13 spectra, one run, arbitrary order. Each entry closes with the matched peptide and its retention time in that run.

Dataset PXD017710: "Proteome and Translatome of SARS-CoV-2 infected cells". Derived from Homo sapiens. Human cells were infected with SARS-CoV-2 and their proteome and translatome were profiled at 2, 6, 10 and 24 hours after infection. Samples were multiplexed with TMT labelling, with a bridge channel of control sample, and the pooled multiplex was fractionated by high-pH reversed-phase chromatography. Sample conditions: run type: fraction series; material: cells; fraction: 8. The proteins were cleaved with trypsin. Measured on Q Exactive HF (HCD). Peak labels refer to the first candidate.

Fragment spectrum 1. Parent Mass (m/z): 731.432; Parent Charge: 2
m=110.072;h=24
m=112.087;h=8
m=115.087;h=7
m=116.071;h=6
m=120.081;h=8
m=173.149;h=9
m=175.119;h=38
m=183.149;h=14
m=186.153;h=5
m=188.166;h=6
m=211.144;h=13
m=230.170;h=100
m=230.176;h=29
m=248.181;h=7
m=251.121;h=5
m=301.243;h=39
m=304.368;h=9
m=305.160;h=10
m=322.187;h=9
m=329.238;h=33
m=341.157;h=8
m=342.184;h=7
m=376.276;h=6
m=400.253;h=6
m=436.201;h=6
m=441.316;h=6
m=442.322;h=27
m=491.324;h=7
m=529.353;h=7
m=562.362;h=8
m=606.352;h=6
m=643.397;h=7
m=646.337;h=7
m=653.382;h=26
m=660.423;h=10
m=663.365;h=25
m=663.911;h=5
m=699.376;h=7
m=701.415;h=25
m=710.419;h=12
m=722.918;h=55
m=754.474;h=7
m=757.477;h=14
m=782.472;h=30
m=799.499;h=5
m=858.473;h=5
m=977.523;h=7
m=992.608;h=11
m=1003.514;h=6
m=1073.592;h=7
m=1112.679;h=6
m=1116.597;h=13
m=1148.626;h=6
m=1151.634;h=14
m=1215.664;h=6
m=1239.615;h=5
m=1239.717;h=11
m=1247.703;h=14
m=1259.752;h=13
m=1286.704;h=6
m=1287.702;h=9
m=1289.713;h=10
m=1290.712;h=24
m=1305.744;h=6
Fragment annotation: y1+ +R 175.119, y2+ +F 322.187, y5+ +PIM 663.365, b1+ +[+229.1629]-V 329.238, b2+ +L 442.322, b3+ +S 529.353, b4+ +N 643.397, b5+ +R 799.499, b5++ 400.253, y2-NH3+ 305.160, y3-NH3+ 436.201, y5-NH3+ 646.337, y8-NH3+ 1003.514, y9-NH3+ 1116.597, b5-NH3+ 782.472, b7-NH3+ 992.608, a1+ 301.243, prec-NH3++ 722.918, internal-PIM 342.184, immonium R-NH3 112.087, immonium F 120.081, whole tag 230.170
Likeliest peptide: [+229.1629]-VLSNRPIMFR 99%
Eluted at 61.0 min

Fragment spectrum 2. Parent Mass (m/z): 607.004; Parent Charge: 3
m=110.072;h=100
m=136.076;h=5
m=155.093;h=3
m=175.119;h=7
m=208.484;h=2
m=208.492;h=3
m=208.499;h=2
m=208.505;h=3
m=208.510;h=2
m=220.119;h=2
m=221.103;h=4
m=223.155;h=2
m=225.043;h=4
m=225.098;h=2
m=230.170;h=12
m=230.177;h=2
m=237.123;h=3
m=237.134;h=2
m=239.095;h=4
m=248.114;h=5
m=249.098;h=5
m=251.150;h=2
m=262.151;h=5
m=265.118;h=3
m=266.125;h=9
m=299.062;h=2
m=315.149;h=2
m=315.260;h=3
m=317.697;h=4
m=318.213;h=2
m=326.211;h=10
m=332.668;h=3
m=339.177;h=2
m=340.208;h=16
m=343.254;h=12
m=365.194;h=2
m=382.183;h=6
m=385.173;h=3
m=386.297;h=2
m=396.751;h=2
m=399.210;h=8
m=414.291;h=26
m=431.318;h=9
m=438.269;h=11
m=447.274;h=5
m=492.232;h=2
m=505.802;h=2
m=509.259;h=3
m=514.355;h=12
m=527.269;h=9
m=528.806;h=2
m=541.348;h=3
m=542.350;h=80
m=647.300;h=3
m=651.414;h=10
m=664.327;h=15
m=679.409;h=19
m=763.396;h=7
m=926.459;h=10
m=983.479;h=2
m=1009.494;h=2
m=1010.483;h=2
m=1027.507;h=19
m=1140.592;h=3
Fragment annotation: y1+ +R 175.119, y2+ +S 262.151, y3+ +H 399.210, y4+ +Q 527.269, y5+ +H 664.327, y5++ 332.668, y6+ +V 763.396, y7+ +Y 926.459, y8+ +T 1027.507, y9+ +I 1140.592, b1+ +[+229.1629]-L 343.254, b2+ +A 414.291, b3+ +Q 542.350, b4+ +H 679.409, b4++ 340.208, b5++ +I 396.751, b6++ +T 447.274, b7++ +Y 528.806, y3-NH3+ 382.183, y4-H2O+ 509.259, y5-NH3+ 647.300, y8-H2O+ 1009.494, y8-NH3+ 1010.483, b6-H2O++ 438.269, a1+ 315.260, a2+ 386.297, a3+ 514.355, a4+ 651.414, internal-HI-CO 223.155, internal-HS 225.098, internal-TY-CO 237.123, internal-VH 237.134, internal-HI 251.150, internal-TY 265.118, internal-QH 266.125, internal-VHQ 365.194, immonium H 110.072, immonium Y 136.076, whole tag 230.170
Likeliest peptide: [+229.1629]-LAQHITYVHQHSR 99%
Eluted at 17.2 min

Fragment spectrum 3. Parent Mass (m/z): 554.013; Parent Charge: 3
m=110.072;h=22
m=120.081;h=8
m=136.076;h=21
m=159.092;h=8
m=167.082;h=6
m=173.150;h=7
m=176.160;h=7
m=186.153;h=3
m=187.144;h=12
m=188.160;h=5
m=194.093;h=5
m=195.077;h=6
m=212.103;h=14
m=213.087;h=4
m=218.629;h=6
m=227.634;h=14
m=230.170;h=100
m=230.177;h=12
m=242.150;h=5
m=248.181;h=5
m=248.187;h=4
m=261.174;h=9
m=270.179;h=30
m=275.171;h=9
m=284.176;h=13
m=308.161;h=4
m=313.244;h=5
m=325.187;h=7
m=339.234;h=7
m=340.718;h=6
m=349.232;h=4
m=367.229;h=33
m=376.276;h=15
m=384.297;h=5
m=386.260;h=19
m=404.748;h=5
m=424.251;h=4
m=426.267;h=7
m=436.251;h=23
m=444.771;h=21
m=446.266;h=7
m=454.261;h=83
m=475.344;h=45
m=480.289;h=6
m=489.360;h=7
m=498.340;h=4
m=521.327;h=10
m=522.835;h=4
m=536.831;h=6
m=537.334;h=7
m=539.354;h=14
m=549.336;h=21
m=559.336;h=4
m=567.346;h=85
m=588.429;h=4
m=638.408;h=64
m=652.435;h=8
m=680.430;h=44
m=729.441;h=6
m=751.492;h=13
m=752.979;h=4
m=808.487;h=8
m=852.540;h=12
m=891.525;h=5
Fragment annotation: y2+ +K[+229.1629]V 475.344, y3+ +Y 638.408, y4+ +L 751.492, y5+ +T 852.540, b1+ +[+229.1629]-H 367.229, b2+ +S 454.261, b2++ 227.634, b3+ +L 567.346, b3++ 284.176, b4+ +L 680.430, b4++ 340.718, b5+ +Q 808.487, b5++ 404.748, b2-H2O+ 436.251, b2-H2O++ 218.629, b3-H2O+ 549.336, b3-H2O++ 275.171, b6-H2O+ 891.525, b6-H2O++ 446.266, a1+ 339.234, a2+ 426.267, a3+ 539.354, a4+ 652.435, internal-LQ 242.150, internal-YK[+229.1629] 521.327, immonium H 110.072, immonium Y 136.076, whole tag 230.170
Likeliest peptide: [+229.1629]-HSLLQTLYK[+229.1629]V 99%
Eluted at 86.3 min

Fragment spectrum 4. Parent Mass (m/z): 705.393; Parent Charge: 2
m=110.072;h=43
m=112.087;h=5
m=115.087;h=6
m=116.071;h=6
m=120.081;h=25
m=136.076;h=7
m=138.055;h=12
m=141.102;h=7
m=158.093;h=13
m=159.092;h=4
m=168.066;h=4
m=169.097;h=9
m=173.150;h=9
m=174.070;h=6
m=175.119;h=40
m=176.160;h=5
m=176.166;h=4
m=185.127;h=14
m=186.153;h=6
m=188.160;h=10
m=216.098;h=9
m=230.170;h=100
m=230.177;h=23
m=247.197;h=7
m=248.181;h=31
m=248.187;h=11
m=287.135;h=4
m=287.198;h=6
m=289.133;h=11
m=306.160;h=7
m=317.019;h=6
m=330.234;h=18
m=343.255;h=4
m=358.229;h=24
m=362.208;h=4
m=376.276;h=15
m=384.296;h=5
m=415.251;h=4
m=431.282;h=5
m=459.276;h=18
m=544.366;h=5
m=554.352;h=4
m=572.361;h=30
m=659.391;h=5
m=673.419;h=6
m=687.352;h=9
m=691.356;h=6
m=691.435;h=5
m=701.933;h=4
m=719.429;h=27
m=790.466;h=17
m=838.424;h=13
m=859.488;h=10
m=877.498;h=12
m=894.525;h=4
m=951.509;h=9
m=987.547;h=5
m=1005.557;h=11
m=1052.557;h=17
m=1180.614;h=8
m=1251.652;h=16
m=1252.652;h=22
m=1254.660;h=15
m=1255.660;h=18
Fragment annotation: y1+ +R 175.119, y2+ +M 306.160, y6+ 691.356, y7+ +F 838.424, y8+ +L 951.509, y9+ +T 1052.557, b1+ +[+229.1629]-Q 358.229, b2+ +T 459.276, b3+ +L 572.361, b4+ +F 719.429, b5+ +A 790.466, b6+ +S 877.498, b7+ +Q 1005.557, y1-NH3+ 158.093, y2-NH3+ 289.133, b3-H2O+ 554.352, b6-H2O+ 859.488, b7-H2O+ 987.547, a1+ 330.234, a2+ 431.282, a3+ 544.366, a4+ 691.435, internal-ASQ 287.135, internal-TLF 362.208, immonium R-NH3 112.087, immonium F 120.081, whole tag 230.170
Likeliest peptide: [+229.1629]-QTLFASQVMR 99%
Eluted at 66.8 min

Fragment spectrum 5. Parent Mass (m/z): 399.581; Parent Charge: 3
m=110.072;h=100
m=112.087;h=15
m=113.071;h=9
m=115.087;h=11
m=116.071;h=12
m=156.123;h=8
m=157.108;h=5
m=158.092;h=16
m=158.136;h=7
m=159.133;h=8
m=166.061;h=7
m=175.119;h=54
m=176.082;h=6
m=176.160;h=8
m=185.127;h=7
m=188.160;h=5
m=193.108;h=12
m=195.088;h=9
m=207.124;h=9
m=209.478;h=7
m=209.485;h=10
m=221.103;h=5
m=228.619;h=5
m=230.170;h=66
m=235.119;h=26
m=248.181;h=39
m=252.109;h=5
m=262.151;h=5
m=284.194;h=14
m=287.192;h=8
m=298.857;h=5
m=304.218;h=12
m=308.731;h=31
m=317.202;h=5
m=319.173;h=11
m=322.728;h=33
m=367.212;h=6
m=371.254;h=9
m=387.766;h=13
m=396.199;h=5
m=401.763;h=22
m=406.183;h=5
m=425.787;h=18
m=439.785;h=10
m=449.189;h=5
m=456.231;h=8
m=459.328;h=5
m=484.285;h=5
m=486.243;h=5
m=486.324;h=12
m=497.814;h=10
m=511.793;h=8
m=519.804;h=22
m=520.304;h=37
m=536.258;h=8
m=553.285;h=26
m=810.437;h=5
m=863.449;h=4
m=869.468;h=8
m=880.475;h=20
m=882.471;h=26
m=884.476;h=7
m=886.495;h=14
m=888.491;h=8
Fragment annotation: y1+ +R 175.119, y2+ +S 262.151, y3+ +G 319.173, y4+ +H 456.231, y4++ 228.619, y5+ +P 553.285, b1+ +[+229.1629]-G 287.192, b2++ +K[+229.1629] 322.728, b3++ +P 371.254, b4++ +H 439.785, y1-H2O+ 157.108, y1-NH3+ 158.092, y5-NH3+ 536.258, immonium H 110.072, immonium R-NH3 112.087, whole tag 230.170
Likeliest peptide: [+229.1629]-GK[+229.1629]PHGSR 99%
Eluted at 8.0 min

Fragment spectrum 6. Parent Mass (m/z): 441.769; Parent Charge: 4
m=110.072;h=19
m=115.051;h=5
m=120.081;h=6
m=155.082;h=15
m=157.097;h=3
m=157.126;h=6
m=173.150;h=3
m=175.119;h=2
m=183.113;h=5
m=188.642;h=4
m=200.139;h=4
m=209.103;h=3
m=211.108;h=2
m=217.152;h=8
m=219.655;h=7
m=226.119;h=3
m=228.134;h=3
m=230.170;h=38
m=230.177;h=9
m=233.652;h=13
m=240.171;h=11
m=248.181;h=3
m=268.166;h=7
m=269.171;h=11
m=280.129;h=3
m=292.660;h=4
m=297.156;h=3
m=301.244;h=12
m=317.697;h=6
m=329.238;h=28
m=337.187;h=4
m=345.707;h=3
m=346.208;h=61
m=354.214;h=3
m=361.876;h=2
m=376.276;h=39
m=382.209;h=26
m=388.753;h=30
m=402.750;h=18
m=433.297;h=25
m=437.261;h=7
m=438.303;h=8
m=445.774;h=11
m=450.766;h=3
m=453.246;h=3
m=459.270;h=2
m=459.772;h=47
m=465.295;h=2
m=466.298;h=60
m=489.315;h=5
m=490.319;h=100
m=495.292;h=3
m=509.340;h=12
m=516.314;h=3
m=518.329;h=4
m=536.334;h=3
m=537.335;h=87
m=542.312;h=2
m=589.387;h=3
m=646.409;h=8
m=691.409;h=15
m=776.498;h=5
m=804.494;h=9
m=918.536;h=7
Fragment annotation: y1+ +K[+229.1629] 376.276, y1++ 188.642, y2+ +G 433.297, y2++ 217.152, y3+ +G 490.319, y4+ +V 589.387, y5+ +G 646.409, b1+ +[+229.1629]-V 329.238, b2+ +H 466.298, b2++ 233.652, b3+ +A 537.335, b3++ 269.171, b4++ +P 317.697, b5+ +G 691.409, b5++ 346.208, b6+ +L 804.494, b6++ 402.750, b7+ +N 918.536, b7++ 459.772, b8++ +L 516.314, b7-H2O++ 450.766, a1+ 301.244, a2+ 438.303, a3+ 509.340, a6+ 776.498, internal-GG 115.051, internal-PG 155.082, internal-GV 157.097, internal-LN-CO 200.139, internal-HA 209.103, internal-APG 226.119, internal-LN 228.134, internal-PGL 268.166, internal-PGLN 382.209, internal-PGLNL 495.292, immonium H 110.072, whole tag 230.170
Likeliest peptide: [+229.1629]-VHAPGLNLSGVGGK[+229.1629] 99%
Eluted at 65.7 min

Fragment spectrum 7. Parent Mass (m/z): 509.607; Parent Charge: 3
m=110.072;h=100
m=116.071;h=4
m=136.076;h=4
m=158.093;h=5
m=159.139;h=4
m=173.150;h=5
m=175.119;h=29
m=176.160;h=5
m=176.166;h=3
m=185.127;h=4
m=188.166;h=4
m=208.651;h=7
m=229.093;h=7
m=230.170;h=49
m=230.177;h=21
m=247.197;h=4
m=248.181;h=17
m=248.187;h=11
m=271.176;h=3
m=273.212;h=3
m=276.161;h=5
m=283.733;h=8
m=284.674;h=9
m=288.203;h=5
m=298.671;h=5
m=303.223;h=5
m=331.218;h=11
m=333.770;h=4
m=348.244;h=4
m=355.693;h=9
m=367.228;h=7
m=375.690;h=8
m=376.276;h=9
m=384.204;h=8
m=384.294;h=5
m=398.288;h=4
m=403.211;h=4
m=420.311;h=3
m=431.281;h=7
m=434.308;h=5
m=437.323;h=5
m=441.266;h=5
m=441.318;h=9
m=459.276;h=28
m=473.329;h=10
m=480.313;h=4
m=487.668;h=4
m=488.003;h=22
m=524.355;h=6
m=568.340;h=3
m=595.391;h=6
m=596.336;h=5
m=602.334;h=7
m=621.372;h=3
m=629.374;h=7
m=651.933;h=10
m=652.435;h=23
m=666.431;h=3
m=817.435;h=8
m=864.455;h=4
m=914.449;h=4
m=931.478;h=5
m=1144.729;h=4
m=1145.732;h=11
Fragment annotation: y1+ +R 175.119, y2+ +I 288.203, y5+ +NNI 629.374, y7+ +GM 817.435, y8+ +N 931.478, b1+ +[+229.1629]-T 331.218, b2+ +Q 459.276, b3+ +H 596.336, b3++ 298.671, b4++ +N 355.693, b5++ +G 384.204, y1-NH3+ 158.093, y2-NH3+ 271.176, y8-NH3+ 914.449, b2-H2O+ 441.266, b5-NH3++ 375.690, a1+ 303.223, a2+ 431.281, a3+ 568.340, internal-NN 229.093, immonium H 110.072, whole tag 230.170
Likeliest peptide: [+229.1629]-TQHNGMNNIIR 99%
Eluted at 21.3 min

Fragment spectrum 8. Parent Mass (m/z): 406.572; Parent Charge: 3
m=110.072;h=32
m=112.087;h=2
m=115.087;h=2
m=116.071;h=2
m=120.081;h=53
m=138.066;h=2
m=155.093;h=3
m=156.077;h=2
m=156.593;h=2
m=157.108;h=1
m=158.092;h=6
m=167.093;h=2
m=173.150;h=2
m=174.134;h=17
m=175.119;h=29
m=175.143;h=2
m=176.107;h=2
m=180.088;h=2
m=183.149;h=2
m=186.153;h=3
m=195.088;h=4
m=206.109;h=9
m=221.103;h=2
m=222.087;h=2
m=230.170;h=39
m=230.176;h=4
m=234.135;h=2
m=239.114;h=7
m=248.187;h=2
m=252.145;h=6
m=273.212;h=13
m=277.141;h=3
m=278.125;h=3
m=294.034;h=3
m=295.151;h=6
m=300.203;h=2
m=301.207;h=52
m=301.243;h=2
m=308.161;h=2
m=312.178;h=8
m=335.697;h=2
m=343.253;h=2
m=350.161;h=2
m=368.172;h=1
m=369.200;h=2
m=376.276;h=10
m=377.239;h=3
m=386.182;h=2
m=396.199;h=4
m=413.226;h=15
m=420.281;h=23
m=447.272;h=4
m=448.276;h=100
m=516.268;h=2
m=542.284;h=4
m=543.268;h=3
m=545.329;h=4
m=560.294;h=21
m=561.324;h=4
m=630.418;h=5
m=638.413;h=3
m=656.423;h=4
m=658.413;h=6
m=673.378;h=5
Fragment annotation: y1+ +R 175.119, y2+ +H 312.178, y2++ 156.593, y3+ +T 413.226, y4+ +F 560.294, y5+ +L 673.378, b1+ +[+229.1629]-A 301.207, b2+ +F 448.276, b3+ +P 545.329, b4+ +L 658.413, y1-H2O+ 157.108, y1-NH3+ 158.092, y2-NH3+ 295.151, y3-NH3+ 396.199, y4-H2O+ 542.284, y4-NH3+ 543.268, a1+ 273.212, a2+ 420.281, a4+ 630.418, internal-TH-H2O 221.103, internal-TH 239.114, internal-FTH-H2O 368.172, internal-FTH 386.182, immonium H 110.072, immonium R-NH3 112.087, immonium F 120.081, whole tag 230.170
Likeliest peptide: [+229.1629]-AFPLFTHR 99%
Eluted at 65.6 min

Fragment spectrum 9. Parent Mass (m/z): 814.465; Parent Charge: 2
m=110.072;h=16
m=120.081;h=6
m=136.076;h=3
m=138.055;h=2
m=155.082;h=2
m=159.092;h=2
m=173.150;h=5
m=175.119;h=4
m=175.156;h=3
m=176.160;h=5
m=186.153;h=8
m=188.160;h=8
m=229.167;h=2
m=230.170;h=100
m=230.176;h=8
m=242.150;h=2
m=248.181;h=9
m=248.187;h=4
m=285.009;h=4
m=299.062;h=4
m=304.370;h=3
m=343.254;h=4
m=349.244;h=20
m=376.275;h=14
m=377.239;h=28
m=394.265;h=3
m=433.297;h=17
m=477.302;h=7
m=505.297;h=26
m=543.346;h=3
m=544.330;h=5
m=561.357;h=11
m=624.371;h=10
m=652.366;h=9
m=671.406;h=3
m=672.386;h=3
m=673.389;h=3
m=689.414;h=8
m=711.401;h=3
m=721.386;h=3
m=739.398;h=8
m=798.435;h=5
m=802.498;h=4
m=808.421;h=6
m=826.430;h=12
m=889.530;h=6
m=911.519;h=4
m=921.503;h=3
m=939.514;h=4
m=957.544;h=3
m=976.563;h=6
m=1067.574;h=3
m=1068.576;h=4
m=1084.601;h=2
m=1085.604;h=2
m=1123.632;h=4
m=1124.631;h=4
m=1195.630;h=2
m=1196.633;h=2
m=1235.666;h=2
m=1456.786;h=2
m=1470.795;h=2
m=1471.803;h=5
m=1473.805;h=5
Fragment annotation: y1+ +K[+229.1629] 376.275, y2+ +G 433.297, y3+ +Q 561.357, y4+ +Q 689.414, y5+ +L 802.498, y6+ +S 889.530, y7+ +S 976.563, y8+ +F 1123.632, b1+ +[+229.1629]-F 377.239, b2+ +Q 505.297, b3+ +F 652.366, b4+ +S 739.398, b5+ +S 826.430, b6+ +L 939.514, b7+ +Q 1067.574, b8+ +Q 1195.630, y3-H2O+ 543.346, y3-NH3+ 544.330, y4-H2O+ 671.406, y4-NH3+ 672.386, b4-H2O+ 721.386, b5-H2O+ 808.421, b6-H2O+ 921.503, a1+ 349.244, a2+ 477.302, a3+ 624.371, a4+ 711.401, a5+ 798.435, a6+ 911.519, internal-LQ 242.150, immonium F 120.081, whole tag 230.170, b7+ iso1 1068.576, y8+ iso1 1124.631, b8+ iso1 1196.633
Likeliest peptide: [+229.1629]-FQFSSLQQGK[+229.1629] 99%
Eluted at 78.8 min

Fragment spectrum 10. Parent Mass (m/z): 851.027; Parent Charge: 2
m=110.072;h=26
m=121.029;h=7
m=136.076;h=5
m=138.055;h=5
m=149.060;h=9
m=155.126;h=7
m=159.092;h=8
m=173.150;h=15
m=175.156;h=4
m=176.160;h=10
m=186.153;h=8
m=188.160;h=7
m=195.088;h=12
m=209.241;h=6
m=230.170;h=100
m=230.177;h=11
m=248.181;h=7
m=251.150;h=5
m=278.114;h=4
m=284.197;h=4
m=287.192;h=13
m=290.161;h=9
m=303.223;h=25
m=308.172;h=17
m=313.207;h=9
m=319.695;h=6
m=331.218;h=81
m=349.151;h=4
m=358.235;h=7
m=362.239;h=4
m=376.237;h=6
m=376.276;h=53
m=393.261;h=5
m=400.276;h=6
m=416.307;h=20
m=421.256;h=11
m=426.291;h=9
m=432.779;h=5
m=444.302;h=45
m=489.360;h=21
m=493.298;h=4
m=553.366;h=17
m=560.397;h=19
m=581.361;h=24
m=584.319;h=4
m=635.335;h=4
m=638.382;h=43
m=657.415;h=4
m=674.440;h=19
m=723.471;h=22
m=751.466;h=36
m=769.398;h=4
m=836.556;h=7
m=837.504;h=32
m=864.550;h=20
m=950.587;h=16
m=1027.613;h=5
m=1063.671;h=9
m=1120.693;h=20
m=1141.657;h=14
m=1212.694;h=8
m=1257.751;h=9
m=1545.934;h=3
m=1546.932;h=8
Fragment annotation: y1+ +K[+229.1629] 376.276, y2+ +L 489.360, y3+ +A 560.397, y4+ +N 674.440, y5+ +Y 837.504, y6+ +I 950.587, y7+ +L 1063.671, y8+ +G 1120.693, y9+ +H 1257.751, b1+ +[+229.1629]-T 331.218, b2+ +I 444.302, b3+ +H 581.361, b4+ +G 638.382, b5+ +L 751.466, b5++ 376.237, b6+ +I 864.550, b6++ 432.779, b7+ +Y 1027.613, b8+ +N 1141.657, b9+ +A 1212.694, y4-NH3+ 657.415, b2-H2O+ 426.291, a1+ 303.223, a2+ 416.307, a3+ 553.366, a5+ 723.471, a6+ 836.556, internal-HG 195.088, internal-IH 251.150, internal-YN 278.114, internal-GLI 284.197, internal-IHG 308.172, internal-YNA 349.151, internal-IHGL 421.256, immonium H 110.072, immonium Y 136.076, whole tag 230.170
Likeliest peptide: [+229.1629]-TIHGLIYNALK[+229.1629] 99%
Eluted at 81.8 min

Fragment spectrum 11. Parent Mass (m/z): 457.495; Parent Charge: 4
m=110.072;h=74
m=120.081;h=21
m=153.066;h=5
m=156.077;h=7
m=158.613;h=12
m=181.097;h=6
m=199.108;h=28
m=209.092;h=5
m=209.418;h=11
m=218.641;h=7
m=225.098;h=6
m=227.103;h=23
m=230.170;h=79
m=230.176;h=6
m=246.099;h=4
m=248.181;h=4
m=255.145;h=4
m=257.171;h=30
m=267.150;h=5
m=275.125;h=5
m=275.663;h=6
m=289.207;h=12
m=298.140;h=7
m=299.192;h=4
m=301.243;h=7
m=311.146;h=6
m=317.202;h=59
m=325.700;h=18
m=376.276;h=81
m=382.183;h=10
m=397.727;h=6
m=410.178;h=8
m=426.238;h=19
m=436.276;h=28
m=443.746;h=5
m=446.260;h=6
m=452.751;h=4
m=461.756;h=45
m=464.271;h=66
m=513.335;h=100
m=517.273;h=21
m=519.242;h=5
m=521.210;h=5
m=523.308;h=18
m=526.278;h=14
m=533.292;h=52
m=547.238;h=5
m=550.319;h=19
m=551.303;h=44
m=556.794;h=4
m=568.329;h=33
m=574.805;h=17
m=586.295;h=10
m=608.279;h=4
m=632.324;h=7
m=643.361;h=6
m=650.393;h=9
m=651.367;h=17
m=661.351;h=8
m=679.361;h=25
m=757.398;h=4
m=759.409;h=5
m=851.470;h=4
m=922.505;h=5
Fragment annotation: y1+ +K[+229.1629] 376.276, y2+ +H 513.335, y2++ 257.171, y3+ +H 650.393, y3++ 325.700, y5++ +GS 397.727, y6+ +G 851.470, y6++ 426.238, y7+ +A 922.505, y7++ 461.756, y8++ +E 526.278, y9++ +P 574.805, b1+ +[+229.1629]-S 317.202, b2+ +F 464.271, b3+ +S 551.303, b4+ +Q 679.361, y7-H2O++ 452.751, y8-H2O++ 517.273, b2-H2O+ 446.260, b3-H2O+ 533.292, b4-H2O+ 661.351, a1+ 289.207, a2+ 436.276, a3+ 523.308, a4+ 651.367, internal-PE-CO 199.108, internal-PE-H2O 209.092, internal-SH 225.098, internal-PE 227.103, internal-HH 275.125, internal-PEA 298.140, immonium H 110.072, immonium F 120.081, whole tag 230.170
Likeliest peptide: [+229.1629]-SFSQPEAGGSHHK[+229.1629] 99%
Eluted at 15.3 min

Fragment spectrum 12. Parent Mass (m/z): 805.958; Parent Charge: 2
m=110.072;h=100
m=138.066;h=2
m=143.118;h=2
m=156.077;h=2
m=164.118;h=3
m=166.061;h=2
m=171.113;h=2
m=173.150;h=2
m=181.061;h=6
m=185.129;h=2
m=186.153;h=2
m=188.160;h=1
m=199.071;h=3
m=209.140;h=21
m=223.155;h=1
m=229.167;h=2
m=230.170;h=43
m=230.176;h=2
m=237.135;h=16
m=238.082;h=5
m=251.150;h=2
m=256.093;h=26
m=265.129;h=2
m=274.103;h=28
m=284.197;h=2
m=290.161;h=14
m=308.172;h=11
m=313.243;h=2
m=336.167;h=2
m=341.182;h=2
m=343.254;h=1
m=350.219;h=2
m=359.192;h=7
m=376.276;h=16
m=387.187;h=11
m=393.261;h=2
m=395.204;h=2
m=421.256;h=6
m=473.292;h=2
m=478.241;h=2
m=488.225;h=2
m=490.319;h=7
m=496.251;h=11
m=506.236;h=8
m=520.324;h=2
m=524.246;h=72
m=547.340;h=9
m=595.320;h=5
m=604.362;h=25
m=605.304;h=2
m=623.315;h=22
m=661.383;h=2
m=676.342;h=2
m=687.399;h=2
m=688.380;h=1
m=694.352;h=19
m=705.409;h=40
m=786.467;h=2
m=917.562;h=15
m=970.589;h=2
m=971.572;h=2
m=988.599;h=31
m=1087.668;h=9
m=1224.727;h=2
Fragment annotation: y1+ +K[+229.1629] 376.276, y2+ +N 490.319, y3+ +G 547.340, y4+ +G 604.362, y5+ +T 705.409, y7+ +LV 917.562, y8+ +A 988.599, y9+ +V 1087.668, y10+ +H 1224.727, b3+ +[+42.0106]-SSG 274.103, b4+ +I 387.187, b5+ +H 524.246, b6+ +V 623.315, b7+ +A 694.352, y2-NH3+ 473.292, y5-H2O+ 687.399, y5-NH3+ 688.380, y6-H2O+ 786.467, y8-H2O+ 970.589, y8-NH3+ 971.572, b2-H2O+ 199.071, b3-H2O+ 256.093, b5-H2O+ 506.236, b6-H2O+ 605.304, b7-H2O+ 676.342, a4+ 359.192, a5+ 496.251, a6+ 595.320, internal-GI-CO 143.118, internal-GI 171.113, internal-AL 185.129, internal-HV-CO 209.140, internal-IH-CO 223.155, internal-HV 237.135, internal-IH 251.150, internal-VAL 284.197, internal-GIH 308.172, internal-IHV 350.219, internal-SGIH 395.204, internal-IHVA 421.256, immonium H 110.072, whole tag 230.170
Likeliest peptide: [+42.0106]-SSGIHVALVTGGNK[+229.1629] 99%
Eluted at 64.7 min

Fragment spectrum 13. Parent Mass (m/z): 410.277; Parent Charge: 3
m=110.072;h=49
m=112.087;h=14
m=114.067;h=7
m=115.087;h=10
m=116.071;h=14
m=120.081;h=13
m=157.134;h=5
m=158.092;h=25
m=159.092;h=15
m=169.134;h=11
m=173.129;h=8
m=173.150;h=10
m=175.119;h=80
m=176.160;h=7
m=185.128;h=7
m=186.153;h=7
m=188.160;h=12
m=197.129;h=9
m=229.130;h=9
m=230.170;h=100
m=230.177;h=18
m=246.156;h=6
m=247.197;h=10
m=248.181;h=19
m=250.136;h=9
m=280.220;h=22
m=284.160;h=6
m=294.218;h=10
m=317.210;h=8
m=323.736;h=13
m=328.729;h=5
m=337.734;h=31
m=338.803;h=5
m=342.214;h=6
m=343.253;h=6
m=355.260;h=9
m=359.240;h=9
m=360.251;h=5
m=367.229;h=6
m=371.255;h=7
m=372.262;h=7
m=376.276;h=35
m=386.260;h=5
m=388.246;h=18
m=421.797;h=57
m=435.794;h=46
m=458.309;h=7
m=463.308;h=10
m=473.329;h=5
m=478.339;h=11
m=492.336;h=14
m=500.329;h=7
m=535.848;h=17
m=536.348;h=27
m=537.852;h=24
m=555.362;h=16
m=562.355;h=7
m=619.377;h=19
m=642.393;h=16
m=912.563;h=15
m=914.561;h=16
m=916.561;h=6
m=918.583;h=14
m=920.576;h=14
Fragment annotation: y1+ +R 175.119, y2+ +A 246.156, y3+ +L 359.240, y4+ +V 458.309, y5+ +P 555.362, y6+ +S 642.393, b1++ +[+229.1629]-K[+229.1629] 294.218, b2++ +S 337.734, b3++ +P 386.260, b4++ +V 435.794, b5++ +L 492.336, y1-NH3+ 158.092, y2-NH3+ 229.130, y3-NH3+ 342.214, b2-H2O++ 328.729, internal-SPV 284.160, immonium R-NH3 112.087, whole tag 230.170
Likeliest peptide: [+229.1629]-K[+229.1629]SPVLAR 99%
Eluted at 23.3 min